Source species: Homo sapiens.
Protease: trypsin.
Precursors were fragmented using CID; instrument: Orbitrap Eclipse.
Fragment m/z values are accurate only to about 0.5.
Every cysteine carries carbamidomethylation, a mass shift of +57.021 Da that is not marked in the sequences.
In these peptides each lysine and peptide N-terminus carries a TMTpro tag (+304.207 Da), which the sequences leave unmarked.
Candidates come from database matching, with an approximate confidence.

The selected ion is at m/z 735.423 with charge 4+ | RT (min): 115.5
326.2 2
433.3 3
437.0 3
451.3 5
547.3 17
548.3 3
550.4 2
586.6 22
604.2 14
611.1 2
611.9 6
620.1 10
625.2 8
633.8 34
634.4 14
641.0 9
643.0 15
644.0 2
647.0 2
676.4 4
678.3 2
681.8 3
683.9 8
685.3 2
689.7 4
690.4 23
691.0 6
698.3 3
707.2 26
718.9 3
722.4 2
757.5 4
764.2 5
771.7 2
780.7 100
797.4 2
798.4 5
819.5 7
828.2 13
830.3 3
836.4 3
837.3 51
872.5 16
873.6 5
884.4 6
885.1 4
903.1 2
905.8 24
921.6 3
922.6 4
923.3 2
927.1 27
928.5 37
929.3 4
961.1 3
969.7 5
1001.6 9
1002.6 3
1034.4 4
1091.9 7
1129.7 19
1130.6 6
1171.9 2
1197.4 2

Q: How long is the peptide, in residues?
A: Residues: 20.

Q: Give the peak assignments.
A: 451.3 is y1, 550.4 is y2, 722.4 is y4, 819.5 is y5, 1171.9 is y8, 586.6 is y8^2, 643.0 is y9^2, 707.2 is y10^2, 780.7 is y11^2, 837.3 is y12^2, 905.8 is y13^2, 604.2 is y13^3, 969.7 is y14^2, 1034.4 is y15^2, 1091.9 is y16^2, 547.3 is b2, 757.5 is b4, 872.5 is b5, 1001.6 is b6, 1129.7 is b7, 633.8 is b8^2, 690.4 is b9^2, 884.4 is b12^2, 641.0 is y14-H2O^3 or y14-NH3^3, 828.2 is b11^2 or y12-H2O^2, 548.3 is b2 iso1, 873.6 is b5 iso1, 1002.6 is b6 iso1, 1130.6 is b7 iso1

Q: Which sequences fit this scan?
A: QNPLDEQHIFQLPVRPTAVK
P(correct): 99%